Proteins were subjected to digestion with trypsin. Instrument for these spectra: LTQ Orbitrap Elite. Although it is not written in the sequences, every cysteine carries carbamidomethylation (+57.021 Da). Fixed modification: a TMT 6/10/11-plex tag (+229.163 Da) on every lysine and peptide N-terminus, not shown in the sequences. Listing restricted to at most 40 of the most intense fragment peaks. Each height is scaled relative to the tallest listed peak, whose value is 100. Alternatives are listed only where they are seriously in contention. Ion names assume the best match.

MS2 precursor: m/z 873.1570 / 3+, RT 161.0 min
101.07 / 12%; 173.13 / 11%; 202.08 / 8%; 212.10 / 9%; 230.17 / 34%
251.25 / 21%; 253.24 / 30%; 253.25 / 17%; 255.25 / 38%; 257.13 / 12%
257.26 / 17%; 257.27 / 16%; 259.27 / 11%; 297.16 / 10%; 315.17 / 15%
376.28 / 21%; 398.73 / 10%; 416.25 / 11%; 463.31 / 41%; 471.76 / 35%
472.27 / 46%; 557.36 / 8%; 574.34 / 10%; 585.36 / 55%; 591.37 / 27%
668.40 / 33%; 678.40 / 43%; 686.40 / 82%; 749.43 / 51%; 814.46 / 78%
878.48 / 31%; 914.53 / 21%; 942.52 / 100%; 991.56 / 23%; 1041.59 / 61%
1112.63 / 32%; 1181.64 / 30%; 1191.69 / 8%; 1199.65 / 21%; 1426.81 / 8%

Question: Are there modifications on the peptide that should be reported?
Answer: Nope.

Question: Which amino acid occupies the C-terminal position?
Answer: Lysine, K.

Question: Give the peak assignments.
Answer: y(1) +K at 376.28 | y(2) +S at 463.31 | y(3) +Q at 591.37 | y(4) +S at 678.40 | y(5) +A at 749.43 | y(6) +E at 878.48 | y(7) +L at 991.56 | y(9) +SL at 1191.69 | b(2) +NQ at 472.27 | b(3) +L at 585.36 | b(4) +T at 686.40 | b(5) +Q at 814.46 | b(6) +Q at 942.52 | b(7) +V at 1041.59 | b(8) +A at 1112.63 | b(9) +S at 1199.65 | y(3)-NH3 at 574.34 | b(4)-H2O at 668.40 | b(9)-H2O at 1181.64 | a(3) at 557.36 | a(6) at 914.53 | int(NS) at 202.08 | int(QQ) at 257.13 | int(SIN-H2O) at 297.16 | int(SIN) at 315.17 | Q immonium at 101.07 | tag ion at 230.17

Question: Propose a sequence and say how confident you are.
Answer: NQLTQQVASINSLLEASQSK
P(correct): 0.99

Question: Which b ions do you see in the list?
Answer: b2, b3, b4, b5, b6, b7, b8 and b9.

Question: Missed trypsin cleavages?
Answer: Missed cleavages: none.

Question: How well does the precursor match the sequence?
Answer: By calculation the m/z is 873.1569, which means an error of +0.1 ppm.